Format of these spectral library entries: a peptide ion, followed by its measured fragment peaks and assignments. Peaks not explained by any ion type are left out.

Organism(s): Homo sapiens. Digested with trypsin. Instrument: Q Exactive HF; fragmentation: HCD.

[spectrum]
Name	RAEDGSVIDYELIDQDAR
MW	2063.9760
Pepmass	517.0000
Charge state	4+
1235.555:0.139 (b11)
1207.558:0.061 (a11)
1122.545:0.060 (y9)
1106.513:0.076 (b10)
959.478:0.091 (y8)
943.448:0.456 (b9)
926.427:0.058 (b9-NH3)
925.435:0.101 (b9-H2O)
830.437:0.244 (y7)
828.422:0.093 (b8)
717.351:0.358 (y6)
715.337:0.455 (b7)
697.324:0.076 (b7-H2O)
687.342:0.320 (a7)
616.268:0.542 (b6)
604.268:0.826 (y5)
598.258:0.373 (b6-H2O)
588.272:0.204 (a6)
587.243:0.075 (y5-NH3)
586.256:0.066 (y5-H2O)
529.236:0.170 (b5)
521.225:0.109 (int. IDYE)
489.241:0.424 (y4)
472.215:0.495 (b4)
455.188:0.070 (b4-NH3)
408.140:0.201 (int. DYE)
392.181:0.044 (int. IDY)
361.182:0.192 (y3)
359.122:0.056 (int. DQD)
357.186:0.103 (b3)
344.155:0.048 (y3-NH3)
293.113:0.172 (int. YE)
279.097:0.211 (int. DY)
265.118:0.085 (b5^2)
251.102:0.416 (int. DY-CO)
246.156:1.000 (y2)
244.092:0.054 (int. DQ)
229.116:0.157 (int. ID)
228.146:0.042 (b2)
201.123:0.058 (int. ID-CO)
175.119:0.272 (y1)
158.092:0.107 (y1-NH3)
Confidence: very high